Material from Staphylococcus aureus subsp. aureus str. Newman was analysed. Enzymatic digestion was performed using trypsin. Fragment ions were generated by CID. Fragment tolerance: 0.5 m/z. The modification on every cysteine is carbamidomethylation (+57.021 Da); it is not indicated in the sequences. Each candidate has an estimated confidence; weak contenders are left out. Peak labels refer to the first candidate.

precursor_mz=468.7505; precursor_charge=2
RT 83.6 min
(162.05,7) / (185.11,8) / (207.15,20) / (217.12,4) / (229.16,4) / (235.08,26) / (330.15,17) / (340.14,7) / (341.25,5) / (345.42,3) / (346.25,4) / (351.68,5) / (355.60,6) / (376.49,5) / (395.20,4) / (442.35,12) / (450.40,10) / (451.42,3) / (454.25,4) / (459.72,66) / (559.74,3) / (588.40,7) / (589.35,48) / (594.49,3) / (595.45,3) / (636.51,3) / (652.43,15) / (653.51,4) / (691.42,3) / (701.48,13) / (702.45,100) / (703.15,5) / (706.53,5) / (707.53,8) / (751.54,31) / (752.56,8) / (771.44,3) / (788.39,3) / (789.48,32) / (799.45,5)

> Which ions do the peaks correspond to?
mz,ion
341.25,y3
442.35,y4
589.35,y5
702.45,y6
789.48,y7
235.08,b2
771.44,y7-H2O
217.12,b2-H2O
330.15,b3-H2O
207.15,a2
459.72,p-H2O²⁺

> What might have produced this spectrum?
FSLFTGEK(+8.01), probability 99%

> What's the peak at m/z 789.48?
For m/z 789.48, the assignment is y7: the last 7 residues (SLFTGEK), charge 1+.

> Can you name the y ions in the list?
y3, y4, y5, y6 and y7.

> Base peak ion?
Peak at m/z 702.45, assigned y6: the last 6 residues (LFTGEK), charge 1+.

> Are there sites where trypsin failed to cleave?
Count: 0.